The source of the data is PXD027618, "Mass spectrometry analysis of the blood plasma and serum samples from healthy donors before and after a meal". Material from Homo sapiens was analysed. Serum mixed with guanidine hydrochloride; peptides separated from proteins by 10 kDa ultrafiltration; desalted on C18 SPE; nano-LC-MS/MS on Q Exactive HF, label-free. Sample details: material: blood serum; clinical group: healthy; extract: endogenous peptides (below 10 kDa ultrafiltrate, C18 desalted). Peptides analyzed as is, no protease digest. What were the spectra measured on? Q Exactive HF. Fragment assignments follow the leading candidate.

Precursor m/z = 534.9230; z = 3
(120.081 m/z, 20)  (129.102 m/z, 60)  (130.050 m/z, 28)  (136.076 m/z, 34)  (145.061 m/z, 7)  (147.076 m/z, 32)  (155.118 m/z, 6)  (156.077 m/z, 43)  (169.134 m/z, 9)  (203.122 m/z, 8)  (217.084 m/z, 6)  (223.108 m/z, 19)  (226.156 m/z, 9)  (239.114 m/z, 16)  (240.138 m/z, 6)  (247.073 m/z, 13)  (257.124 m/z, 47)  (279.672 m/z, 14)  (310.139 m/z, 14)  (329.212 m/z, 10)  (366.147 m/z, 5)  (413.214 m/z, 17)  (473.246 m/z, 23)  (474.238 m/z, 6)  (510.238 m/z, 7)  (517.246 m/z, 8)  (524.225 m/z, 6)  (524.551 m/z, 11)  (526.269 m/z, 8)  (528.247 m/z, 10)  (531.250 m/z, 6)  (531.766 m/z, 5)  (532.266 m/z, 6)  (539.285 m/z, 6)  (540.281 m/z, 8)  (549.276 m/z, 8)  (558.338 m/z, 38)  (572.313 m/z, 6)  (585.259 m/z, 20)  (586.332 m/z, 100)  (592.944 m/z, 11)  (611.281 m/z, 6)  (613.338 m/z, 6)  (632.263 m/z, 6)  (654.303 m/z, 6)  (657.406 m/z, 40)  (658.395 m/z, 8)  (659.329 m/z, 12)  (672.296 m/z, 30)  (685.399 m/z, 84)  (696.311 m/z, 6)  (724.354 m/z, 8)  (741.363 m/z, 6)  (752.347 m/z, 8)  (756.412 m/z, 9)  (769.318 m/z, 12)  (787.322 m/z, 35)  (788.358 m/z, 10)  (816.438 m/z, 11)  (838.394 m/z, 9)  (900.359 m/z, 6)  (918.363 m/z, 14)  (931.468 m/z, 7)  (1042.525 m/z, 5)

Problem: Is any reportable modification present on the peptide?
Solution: None.

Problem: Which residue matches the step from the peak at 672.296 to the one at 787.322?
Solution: Difference 115.026, in line with aspartate (D) (residue mass 115.027).

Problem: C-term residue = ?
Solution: H = histidine.

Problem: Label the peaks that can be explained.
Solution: 145.061: int SG; 156.077: y1; 239.114: y2-H2O; 247.073: int MD; 257.124: y2; 413.214: y4; 473.246: b5; 510.238: y5-H2O; 528.247: y5; 558.338: a6; 585.259: y6; 586.332: b6; 657.406: a7; 672.296: y7; 685.399: b7; 724.354: b15(2+); 769.318: y8-H2O; 787.322: y8; 816.438: b8; 900.359: y9-H2O; 918.363: y9; 931.468: b9

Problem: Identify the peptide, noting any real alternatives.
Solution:
- GRTTGIVMDSGDGVTH | 99%

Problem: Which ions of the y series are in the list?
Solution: y1, y2, y4, y5, y6, y7, y8 and y9.

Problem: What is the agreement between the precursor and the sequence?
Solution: A theoretical m/z of 534.9229 puts the error at +0.3 ppm.

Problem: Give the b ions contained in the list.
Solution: b5, b6, b7, b8, b9 and b15.

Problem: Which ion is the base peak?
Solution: m/z 586.332, ion b6, the first 6 residues (GRTTGI), charge 1+.